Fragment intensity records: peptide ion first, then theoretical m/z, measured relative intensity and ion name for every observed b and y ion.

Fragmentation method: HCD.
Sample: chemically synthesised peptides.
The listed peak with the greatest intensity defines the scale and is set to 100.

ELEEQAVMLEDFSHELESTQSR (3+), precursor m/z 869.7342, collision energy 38
picco 175.119: 75 y1
picco 243.134: 82 b2
picco 372.177: 27 b3
picco 543.762: 22 y9++
picco 578.289: 62 y5
picco 587.278: 15 y10++
picco 707.332: 60 y6
picco 718.326: 22 y12++
picco 820.416: 100 y7
picco 839.389: 24 y14++
picco 949.458: 82 y8
picco 1086.517: 71 y9
picco 1173.549: 63 y10
picco 1320.618: 37 y11
picco 1435.645: 37 y12
picco 1564.687: 44 y13

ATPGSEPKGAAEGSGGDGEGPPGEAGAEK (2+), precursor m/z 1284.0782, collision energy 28
picco 276.155: 2 y2
picco 347.193: 2 y3
picco 404.214: 11 y4
picco 475.251: 17 y5
picco 543.241: 3 b6
picco 604.294: 4 y6
picco 661.315: 2 y7
picco 758.368: 9 y8
picco 768.389: 1 b8
picco 825.410: 3 b9
picco 855.421: 18 y9
picco 896.447: 5 b10
picco 900.388: 1 y21++
picco 912.442: 25 y10
picco 967.484: 5 b11
picco 1012.961: 45 y23++
picco 1077.483: 4 y24++
picco 1096.527: 6 b12
picco 1098.506: 36 y12
picco 1198.036: 100 y27++
picco 1211.026: 2 b28++
picco 1213.533: 3 y13
picco 1248.560: 3 y28++
picco 1270.555: 3 y14
picco 1327.576: 4 y15
picco 1414.608: 3 y16
picco 1469.650: 15 b17
picco 1471.630: 10 y17
picco 1526.672: 2 b18
picco 1600.672: 2 y18
picco 1655.714: 5 b19
picco 1671.709: 6 y19
picco 1712.736: 5 b20
picco 1742.746: 2 y20
picco 1799.768: 7 y21

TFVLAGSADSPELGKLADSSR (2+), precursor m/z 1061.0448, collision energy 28
picco 175.119: 6 y1
picco 249.123: 69 b2
picco 262.151: 3 y2
picco 348.192: 100 b3
picco 349.183: 65 y3
picco 461.276: 29 b4
picco 464.210: 18 y4
picco 532.313: 21 b5
picco 535.247: 27 y5
picco 589.334: 11 b6
picco 630.333: 6 y12++
picco 648.331: 27 y6
picco 676.366: 10 b7
picco 747.404: 4 b8
picco 766.881: 11 y15++
picco 776.426: 4 y7
picco 795.392: 23 y16++
picco 830.910: 33 y17++
picco 833.448: 24 y8
picco 862.430: 21 b9
picco 887.453: 60 y18++
picco 936.987: 31 y19++
picco 946.532: 14 y9
picco 949.463: 14 b10
picco 1172.627: 54 y11
picco 1259.659: 68 y12
picco 1374.686: 29 y13
picco 1445.723: 19 y14
picco 1532.755: 12 y15
picco 1589.777: 32 y16
picco 1657.880: 4 b17
picco 1660.814: 15 y17

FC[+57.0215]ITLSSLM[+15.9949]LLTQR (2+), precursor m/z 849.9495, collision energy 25
picco 175.119: 13 y1
picco 303.178: 9 y2
picco 308.106: 63 b2
picco 404.225: 48 y3
picco 421.190: 26 b3
picco 517.309: 17 y4
picco 522.238: 20 b4
picco 630.393: 11 y5
picco 635.322: 12 b5
picco 639.858: 1 y11++
picco 696.400: 7 y12++
picco 722.354: 6 b6
picco 777.429: 24 y6
picco 809.386: 2 b7
picco 890.513: 18 y7
picco 922.470: 2 b8
picco 977.545: 39 y8
picco 1064.577: 100 y9
picco 1069.506: 2 b9
picco 1177.661: 34 y10
picco 1182.590: 8 b10
picco 1278.709: 70 y11
picco 1295.674: 6 b11
picco 1391.793: 32 y12

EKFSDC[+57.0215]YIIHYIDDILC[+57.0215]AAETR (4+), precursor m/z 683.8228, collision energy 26
picco 175.119: 9 y1
picco 276.167: 9 y2
picco 354.161: 25 y6++
picco 405.209: 17 y3
picco 405.213: 17 b3
picco 410.703: 21 y7++
picco 476.246: 41 y4
picco 547.283: 53 y5
picco 707.314: 100 y6
picco 785.374: 6 b12++
picco 820.398: 16 y7
picco 842.887: 8 b13++
picco 868.414: 5 y21+++
picco 900.401: 93 b14++
picco 956.943: 80 b15++
picco 1013.485: 32 b16++
picco 1048.509: 8 y9

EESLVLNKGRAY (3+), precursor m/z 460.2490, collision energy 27
picco 182.081: 3 y1
picco 253.118: 1 y2
picco 259.092: 3 b2
picco 297.672: 3 y5++
picco 346.124: 1 b3
picco 354.693: 18 y6++
picco 409.219: 1 y3
picco 411.235: 62 y7++
picco 459.209: 1 b4
picco 460.769: 100 y8++
picco 466.241: 17 y4
picco 517.311: 23 y9++
picco 558.277: 1 b5
picco 560.827: 79 y10++
picco 594.336: 9 y5
picco 599.333: 1 b11++
picco 625.349: 6 y11++
picco 708.379: 15 y6
picco 821.463: 8 y7
picco 920.531: 3 y8

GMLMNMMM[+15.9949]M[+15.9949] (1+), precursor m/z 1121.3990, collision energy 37
picco 166.053: 52 y1
picco 189.069: 62 b2
picco 302.153: 66 b3
picco 313.089: 100 y2
picco 444.129: 29 y3